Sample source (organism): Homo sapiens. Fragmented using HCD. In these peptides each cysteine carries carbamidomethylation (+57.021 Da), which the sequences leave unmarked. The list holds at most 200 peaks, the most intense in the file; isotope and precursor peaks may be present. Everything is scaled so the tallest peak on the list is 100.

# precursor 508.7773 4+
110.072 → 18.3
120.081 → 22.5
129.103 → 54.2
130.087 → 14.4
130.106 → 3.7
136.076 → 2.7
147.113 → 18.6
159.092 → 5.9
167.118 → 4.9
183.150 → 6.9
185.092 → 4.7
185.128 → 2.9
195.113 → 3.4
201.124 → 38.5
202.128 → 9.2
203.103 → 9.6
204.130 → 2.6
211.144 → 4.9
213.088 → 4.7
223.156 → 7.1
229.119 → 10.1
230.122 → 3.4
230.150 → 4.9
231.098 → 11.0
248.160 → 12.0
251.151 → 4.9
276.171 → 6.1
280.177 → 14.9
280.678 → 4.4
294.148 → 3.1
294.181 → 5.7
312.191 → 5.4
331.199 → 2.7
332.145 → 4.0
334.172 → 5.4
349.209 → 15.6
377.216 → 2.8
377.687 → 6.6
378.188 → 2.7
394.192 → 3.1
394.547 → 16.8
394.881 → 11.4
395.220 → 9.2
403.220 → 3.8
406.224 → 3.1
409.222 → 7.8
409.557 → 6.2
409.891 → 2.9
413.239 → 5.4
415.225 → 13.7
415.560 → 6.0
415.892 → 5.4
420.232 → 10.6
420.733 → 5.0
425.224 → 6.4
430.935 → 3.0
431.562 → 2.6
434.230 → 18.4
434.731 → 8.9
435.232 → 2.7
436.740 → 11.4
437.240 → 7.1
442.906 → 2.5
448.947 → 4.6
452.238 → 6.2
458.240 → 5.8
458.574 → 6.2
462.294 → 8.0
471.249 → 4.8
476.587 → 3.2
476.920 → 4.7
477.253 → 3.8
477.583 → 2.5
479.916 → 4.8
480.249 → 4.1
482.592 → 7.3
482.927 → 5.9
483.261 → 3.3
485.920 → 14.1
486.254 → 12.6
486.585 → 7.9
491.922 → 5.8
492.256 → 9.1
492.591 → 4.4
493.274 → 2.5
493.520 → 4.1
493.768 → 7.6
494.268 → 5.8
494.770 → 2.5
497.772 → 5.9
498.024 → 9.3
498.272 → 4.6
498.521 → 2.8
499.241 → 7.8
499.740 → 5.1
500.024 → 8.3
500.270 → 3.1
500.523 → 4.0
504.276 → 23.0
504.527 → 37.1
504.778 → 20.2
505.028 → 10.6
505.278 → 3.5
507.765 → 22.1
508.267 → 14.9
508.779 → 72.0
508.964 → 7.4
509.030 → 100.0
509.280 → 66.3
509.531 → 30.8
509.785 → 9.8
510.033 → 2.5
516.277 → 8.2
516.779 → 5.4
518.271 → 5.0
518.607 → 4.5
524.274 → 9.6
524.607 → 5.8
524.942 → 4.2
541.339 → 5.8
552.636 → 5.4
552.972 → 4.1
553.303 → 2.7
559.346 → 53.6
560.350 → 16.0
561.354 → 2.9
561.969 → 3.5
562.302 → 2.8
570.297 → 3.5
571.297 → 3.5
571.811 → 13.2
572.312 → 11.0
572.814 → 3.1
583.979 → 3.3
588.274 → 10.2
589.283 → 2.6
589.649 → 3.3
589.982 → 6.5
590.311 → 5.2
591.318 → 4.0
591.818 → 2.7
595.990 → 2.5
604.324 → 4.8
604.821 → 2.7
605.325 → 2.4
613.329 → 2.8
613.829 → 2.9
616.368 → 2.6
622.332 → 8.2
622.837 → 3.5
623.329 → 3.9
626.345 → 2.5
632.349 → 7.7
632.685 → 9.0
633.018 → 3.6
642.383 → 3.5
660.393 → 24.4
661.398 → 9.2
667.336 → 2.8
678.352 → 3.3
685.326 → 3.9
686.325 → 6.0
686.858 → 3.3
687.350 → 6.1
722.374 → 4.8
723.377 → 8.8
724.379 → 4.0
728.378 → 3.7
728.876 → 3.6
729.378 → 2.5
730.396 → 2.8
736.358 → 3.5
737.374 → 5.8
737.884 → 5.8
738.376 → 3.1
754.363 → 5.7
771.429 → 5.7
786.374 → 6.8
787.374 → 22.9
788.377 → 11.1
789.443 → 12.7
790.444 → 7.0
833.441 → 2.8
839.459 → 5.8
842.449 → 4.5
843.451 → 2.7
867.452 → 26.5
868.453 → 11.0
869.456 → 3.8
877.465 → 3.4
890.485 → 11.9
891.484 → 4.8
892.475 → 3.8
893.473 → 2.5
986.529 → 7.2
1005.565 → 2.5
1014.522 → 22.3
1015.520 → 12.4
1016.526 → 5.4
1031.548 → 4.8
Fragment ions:
y1 +K 147.113
y2 +T 248.160
y3 +T 349.209
y4 +L 462.294
y5 +P 559.346
y5^2 280.177
y6 +T 660.393
y7 +E 789.443
y7^2 395.220
y8 +T 890.485
y16^3 632.349
b2 +HI 251.151
b3^2 +R 204.130
b5 +ME 667.336
b5^2 334.172
b6 +S 754.363
b6^2 377.687
b7 +L 867.452
b7^2 434.230
b8 +F 1014.522
b9^2 +K 571.811
b10^2 +T 622.332
b10^3 415.225
b11^2 +E 686.858
b11^3 458.240
b12^2 +T 737.374
b12^3 491.922
b13^3 +P 524.274
b14^2 +L 842.449
b14^3 561.969
y1-H2O 129.103
y1-NH3 130.087
y2-H2O 230.150
y3-H2O 331.199
y5-H2O 541.339
y6-H2O 642.383
y7-H2O 771.429
y8-H2O^2 436.740
b6-H2O 736.358
b7-H2O^2 425.224
b10-H2O^2 613.329
b10-NH3^2 613.829
b12-H2O^2 728.378
b14-H2O^2 833.441
a2 223.156
a7 839.459
a8 986.529
p-H2O^4 504.276
p-NH3^4 504.527
p^4 508.779
internal PL-CO 183.150
internal TT-H2O 185.092
internal SL 201.124
internal TT 203.103
internal PL 211.144
internal TE-H2O 213.088
internal TE 231.098
internal FK 276.171
internal TPL-H2O 294.181
internal TPL 312.191
internal TET 332.145
internal FKT 377.216
internal TPLT 413.239
Imm-H 110.072
Imm-F 120.081
y1-H2O M+1 130.106
internal SL M+1 202.128
y5^2 M+1 280.678
b6^2 M+1 378.188
b10^3 M+1 415.560
b10^3 M+2 415.892
b7^2 M+1 434.731
b7^2 M+2 435.232
y8-H2O^2 M+1 437.240
b11^3 M+1 458.574
b12^3 M+1 492.256
b12^3 M+2 492.591
p-NH3^4 M+1 504.778
p-NH3^4 M+2 505.028
p-NH3^4 M+3 505.278
p^4 M+1 509.030
p^4 M+2 509.280
p^4 M+3 509.531
b13^3 M+1 524.607
b13^3 M+2 524.942
y5 M+1 560.350
y5 M+2 561.354
b14^3 M+1 562.302
b9^2 M+1 572.312
b9^2 M+2 572.814
b10^2 M+1 622.837
y16^3 M+1 632.685
y16^3 M+2 633.018
y6 M+1 661.398
b12-H2O^2 M+1 728.876
b12-H2O^2 M+2 729.378
y7 M+1 790.444
b7 M+1 868.453
b7 M+2 869.456
y8 M+1 891.484
b8 M+1 1015.520
b8 M+2 1016.526
Best match: HIRMESLFKTETPLTTK (firm)
Modified residues: none
Elemental formula: C90H150N24O27S
Error: -1.1 ppm
Intensity explained: 69%
Cleavages seen: 15 of 16
Protein: Lysophosphatidic acid receptor 4 (LPAR4, Q99677)
Residues: 327-343
Neutral mass: 2031.080 Da